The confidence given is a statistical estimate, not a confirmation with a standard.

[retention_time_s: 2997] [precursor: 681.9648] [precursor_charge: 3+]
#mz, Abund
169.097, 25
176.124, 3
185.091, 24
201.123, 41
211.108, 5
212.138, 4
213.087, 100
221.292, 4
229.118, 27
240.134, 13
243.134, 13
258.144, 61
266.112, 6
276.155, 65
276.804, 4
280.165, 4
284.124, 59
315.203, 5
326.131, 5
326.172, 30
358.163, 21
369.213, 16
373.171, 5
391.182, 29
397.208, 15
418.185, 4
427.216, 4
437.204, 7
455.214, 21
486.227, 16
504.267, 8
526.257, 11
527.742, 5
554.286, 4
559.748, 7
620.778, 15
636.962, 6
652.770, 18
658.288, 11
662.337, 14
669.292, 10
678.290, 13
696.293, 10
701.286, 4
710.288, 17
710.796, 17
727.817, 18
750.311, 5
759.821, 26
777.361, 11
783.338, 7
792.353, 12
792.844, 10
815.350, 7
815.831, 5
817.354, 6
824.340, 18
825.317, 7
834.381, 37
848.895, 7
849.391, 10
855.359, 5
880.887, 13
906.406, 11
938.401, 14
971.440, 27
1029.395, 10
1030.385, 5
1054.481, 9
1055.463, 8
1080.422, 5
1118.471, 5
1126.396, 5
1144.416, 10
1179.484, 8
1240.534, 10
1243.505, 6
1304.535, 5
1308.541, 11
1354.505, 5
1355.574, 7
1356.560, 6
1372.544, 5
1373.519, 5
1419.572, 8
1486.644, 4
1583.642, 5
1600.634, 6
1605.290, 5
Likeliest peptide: APDLEVDGEM[+15.9949]HGDSALDEK, near certain
Mods: oxidation on M10 | Monoisotopic mass: 2042.8739 Da | Precursor mass error: -0.6 ppm | Backbone bonds with an ion: 15 of 18 | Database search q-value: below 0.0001 | Protein: Fused malic enzyme oxidoreductase phosphotransacetylase (maeB1, Q1LIV8) | Residues: 762-780 | Species: Cupriavidus metallidurans
Annotation: 169.097 -> b2; 185.091 -> internal PD-CO; 201.123 -> internal DL-CO; 213.087 -> internal PD; 229.118 -> internal DL; 243.134 -> internal LE; 258.144 -> y2-H2O; 266.112 -> b3-H2O; 276.155 -> y2; 284.124 -> b3; 326.172 -> internal PDL; 358.163 -> internal DLE; 369.213 -> a4; 373.171 -> y3-H2O; 391.182 -> y3; 397.208 -> b4; 455.214 -> internal PDLE; 486.227 -> y9^2; 504.267 -> y4; 526.257 -> b5; 527.742 -> y10-CH4SO^2; 554.286 -> internal PDLEV; 559.748 -> y10^2; 620.778 -> y12-CH4SO^2; 652.770 -> y12^2; 658.288 -> y18^3; 662.337 -> y6; 678.290 -> y13-CH4SO^2; 701.286 -> y13-H2O^2; 710.288 -> y13^2; 759.821 -> y14^2; 777.361 -> y7; 815.350 -> y15-H2O^2; 815.831 -> y15-NH3^2; 817.354 -> y8-NH3; 824.340 -> y15^2; 834.381 -> y8; 880.887 -> y16^2; 938.401 -> y17^2; 971.440 -> y9; 1054.481 -> y10-CH4SO; 1118.471 -> y10; 1304.535 -> y12; 1355.574 -> y13-CH4SO; 1419.572 -> y13

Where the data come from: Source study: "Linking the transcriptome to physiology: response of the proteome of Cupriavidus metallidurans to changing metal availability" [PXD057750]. The sample is from Cupriavidus metallidurans CH34. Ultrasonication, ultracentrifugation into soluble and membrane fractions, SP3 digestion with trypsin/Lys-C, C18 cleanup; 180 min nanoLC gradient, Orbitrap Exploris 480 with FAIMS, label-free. Experimental condition: medium: Tris-buffered mineral salt medium with sodium gluconate. Proteins were proteolysed with trypsin. MS instrument: Orbitrap Exploris 480 | fragmentation: HCD.